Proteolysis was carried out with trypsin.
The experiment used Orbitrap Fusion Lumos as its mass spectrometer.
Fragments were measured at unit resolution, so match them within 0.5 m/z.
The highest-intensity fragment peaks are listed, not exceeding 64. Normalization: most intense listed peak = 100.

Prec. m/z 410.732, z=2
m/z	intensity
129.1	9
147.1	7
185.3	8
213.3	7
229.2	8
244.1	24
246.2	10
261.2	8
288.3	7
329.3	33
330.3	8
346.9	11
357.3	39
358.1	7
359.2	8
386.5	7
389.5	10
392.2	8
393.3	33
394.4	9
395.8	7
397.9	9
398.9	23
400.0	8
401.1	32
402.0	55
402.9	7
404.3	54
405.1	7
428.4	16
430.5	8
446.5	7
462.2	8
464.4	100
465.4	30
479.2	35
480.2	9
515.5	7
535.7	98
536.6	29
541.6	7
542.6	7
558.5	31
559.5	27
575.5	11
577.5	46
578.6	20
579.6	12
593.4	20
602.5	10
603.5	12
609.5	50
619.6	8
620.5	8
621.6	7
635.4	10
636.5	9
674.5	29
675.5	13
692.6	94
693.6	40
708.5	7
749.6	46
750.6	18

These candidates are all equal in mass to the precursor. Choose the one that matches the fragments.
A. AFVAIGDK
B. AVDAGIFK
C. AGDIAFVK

C

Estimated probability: 99%
Peak assignments:
| m/z | ion |
|---|---|
| 129.1 | b2 |
| 147.1 | y1 |
| 229.2 | y2-NH3 |
| 244.1 | b3 |
| 246.2 | y2 |
| 346.9 | y6^2+ |
| 357.3 | b4 |
| 358.1 | b4 iso1 |
| 393.3 | y3 |
| 394.4 | y3 iso1 |
| 402.0 | prec-H2O^2+ |
| 428.4 | b5 |
| 446.5 | y4-H2O |
| 464.4 | y4 |
| 465.4 | y4 iso1 |
| 575.5 | b6 |
| 577.5 | y5 |
| 578.6 | y5 iso1 |
| 674.5 | b7 |
| 675.5 | b7 iso1 |
| 692.6 | y6 |
| 693.6 | y6 iso1 |
| 749.6 | y7 |
| 750.6 | y7 iso1 |